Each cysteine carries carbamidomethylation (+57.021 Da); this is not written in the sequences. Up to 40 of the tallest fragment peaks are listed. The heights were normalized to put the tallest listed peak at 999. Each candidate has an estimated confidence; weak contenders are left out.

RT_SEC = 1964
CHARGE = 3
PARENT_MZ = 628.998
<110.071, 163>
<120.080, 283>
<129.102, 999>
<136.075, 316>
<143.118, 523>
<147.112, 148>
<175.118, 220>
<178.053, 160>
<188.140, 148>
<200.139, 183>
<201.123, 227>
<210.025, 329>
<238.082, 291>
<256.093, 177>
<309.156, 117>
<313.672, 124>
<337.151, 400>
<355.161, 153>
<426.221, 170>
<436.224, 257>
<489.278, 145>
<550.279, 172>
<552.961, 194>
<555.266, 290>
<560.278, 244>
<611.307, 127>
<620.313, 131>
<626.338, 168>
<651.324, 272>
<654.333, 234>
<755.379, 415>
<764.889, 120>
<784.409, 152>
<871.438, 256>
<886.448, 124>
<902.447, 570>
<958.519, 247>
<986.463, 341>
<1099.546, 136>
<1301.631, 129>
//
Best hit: DLKNITTIDSGTHLNSR
Confidence: 0.99
Modified residues: none | Bond coverage: 10 of 16 | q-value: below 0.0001 | Protein match: Periplakin (Ppl, Q9R269) | Position in protein: 1594-1610 | Observed mass: 1883.972 Da
Assignments: 110.071 = immonium H, 175.118 = y1+, 201.123 = a2+, 313.672 = y5++, 436.224 = y8++, 489.278 = y4+, 550.279 = y10++, 552.961 = y15+++, 626.338 = y5+, 651.324 = y12++, 764.889 = y14++, 784.409 = y7+, 871.438 = y8+, 986.463 = y9+, 1099.546 = y10+, 1301.631 = y12+

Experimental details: Derived from Mus musculus. Recorded for this sample: material: keratinocytes; genotype: Cre-inducible TurboID-MAP3K1 transgenic. Digestion: trypsin. Spectra from Orbitrap Eclipse, fragmentation method HCD.